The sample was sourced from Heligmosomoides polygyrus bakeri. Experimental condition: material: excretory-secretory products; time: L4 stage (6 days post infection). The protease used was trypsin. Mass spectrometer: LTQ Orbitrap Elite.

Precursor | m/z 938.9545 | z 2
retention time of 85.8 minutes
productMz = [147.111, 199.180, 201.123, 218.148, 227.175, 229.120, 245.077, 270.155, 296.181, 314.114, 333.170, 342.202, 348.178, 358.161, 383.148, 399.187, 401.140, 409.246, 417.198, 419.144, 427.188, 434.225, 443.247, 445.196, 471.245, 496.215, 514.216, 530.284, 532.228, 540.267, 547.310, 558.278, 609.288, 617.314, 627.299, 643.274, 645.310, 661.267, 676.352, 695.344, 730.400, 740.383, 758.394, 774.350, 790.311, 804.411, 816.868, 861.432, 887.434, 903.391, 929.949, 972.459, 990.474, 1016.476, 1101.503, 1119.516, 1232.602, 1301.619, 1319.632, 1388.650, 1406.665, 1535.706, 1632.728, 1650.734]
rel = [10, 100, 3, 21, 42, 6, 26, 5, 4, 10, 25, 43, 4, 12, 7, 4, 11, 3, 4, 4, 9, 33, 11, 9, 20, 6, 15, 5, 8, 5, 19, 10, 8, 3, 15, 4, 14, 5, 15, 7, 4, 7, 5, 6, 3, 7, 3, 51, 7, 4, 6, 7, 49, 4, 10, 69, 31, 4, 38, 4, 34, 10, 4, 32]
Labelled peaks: 147.111 y1 +K, 218.148 y2 +A, 434.225 y4 +TD, 547.310 y5 +L, 676.352 y6 +E, 804.411 y7 +Q, 861.432 y8 +G, 990.474 y9 +E, 1119.516 y10 +E, 1232.602 y11 +L, 1319.632 y12 +S, 1406.665 y13 +S, 1535.706 y14 +E, 1650.734 y15 +D, 227.175 b2 +LI, 342.202 b3 +D, 471.245 b4 +E, 558.278 b5 +S, 645.310 b6 +S, 758.394 b7 +L, 887.434 b8 +E, 1016.476 b9 +E, 201.123 y2-NH3, 417.198 y4-NH3, 530.284 y5-NH3, 972.459 y9-H2O, 1101.503 y10-H2O, 1301.619 y12-H2O, 1388.650 y13-H2O, 1632.728 y15-H2O, 816.868 y15-H2O^2, 540.267 b5-H2O, 627.299 b6-H2O, 740.383 b7-H2O, 199.180 a2, 617.314 a6, 730.400 a7, 929.949 prec-H2O^2, 229.120 int(ID), 245.077 int(DE), 358.161 int(IDE), 419.144 int(DESS), 445.196 int(IDES)
Putative IDs:
1. LIDESSLEEGQELTDAK, almost certain, 99%
Elemental formula: C78H129N19O34; Theoretical neutral mass: 1875.8949 Da; Mass error: -0.3 ppm; Matched intensity: 84%; Cleavages seen: 14 of 16; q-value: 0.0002; Protein match: Tubulin-specific chaperone A (HPBE_LOCUS13874, A0A183FYV8)